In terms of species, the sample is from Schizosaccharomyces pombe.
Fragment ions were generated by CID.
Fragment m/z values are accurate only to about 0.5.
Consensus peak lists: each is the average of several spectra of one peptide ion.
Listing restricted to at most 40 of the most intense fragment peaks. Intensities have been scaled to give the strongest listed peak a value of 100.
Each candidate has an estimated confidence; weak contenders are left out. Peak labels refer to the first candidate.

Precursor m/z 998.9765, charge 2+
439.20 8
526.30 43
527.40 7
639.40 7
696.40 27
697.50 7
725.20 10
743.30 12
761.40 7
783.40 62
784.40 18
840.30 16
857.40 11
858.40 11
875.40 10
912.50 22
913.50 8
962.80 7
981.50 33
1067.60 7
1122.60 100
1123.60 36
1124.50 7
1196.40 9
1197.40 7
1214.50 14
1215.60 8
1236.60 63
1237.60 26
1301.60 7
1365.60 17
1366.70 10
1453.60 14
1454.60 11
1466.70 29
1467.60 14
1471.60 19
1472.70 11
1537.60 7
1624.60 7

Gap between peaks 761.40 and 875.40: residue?
Peak-to-peak difference 114.00; matches asparagine (N), residue mass 114.04.

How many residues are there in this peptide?
19 amino acid residues.

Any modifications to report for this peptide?
Negative.

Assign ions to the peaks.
{"y3+": 439.20, "y4+": 526.30, "y5+": 639.40, "y6+": 696.40, "y7+": 783.40, "y8+": 912.50, "y10+": 1122.60, "y11+": 1236.60, "y12+": 1365.60, "y13+": 1466.70, "y14+": 1537.60, "b8+": 761.40, "b9+": 875.40, "b12+": 1214.50, "b13+": 1301.60, "b15+": 1471.60, "b8-H2O+": 743.30, "b9-H2O+": 857.40, "b11-H2O+": 1067.60, "b15-H2O+": 1453.60, "y4+ isotope": 527.40, "y6+ isotope": 697.50, "y7+ isotope": 784.40, "y8+ isotope": 913.50, "y10+ isotope": 1123.60, "b12+ isotope": 1215.60, "y11+ isotope": 1237.60, "y12+ isotope": 1366.70, "b15-H2O+ isotope": 1454.60, "y13+ isotope": 1467.60, "b15+ isotope": 1472.70}

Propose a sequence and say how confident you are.
LGSDSATENPLESGISYTR, high

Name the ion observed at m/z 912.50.
For m/z 912.50, the assignment is y8+: the last 8 residues (ESGISYTR), charge 1+.

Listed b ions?
b8, b9, b12, b13 and b15.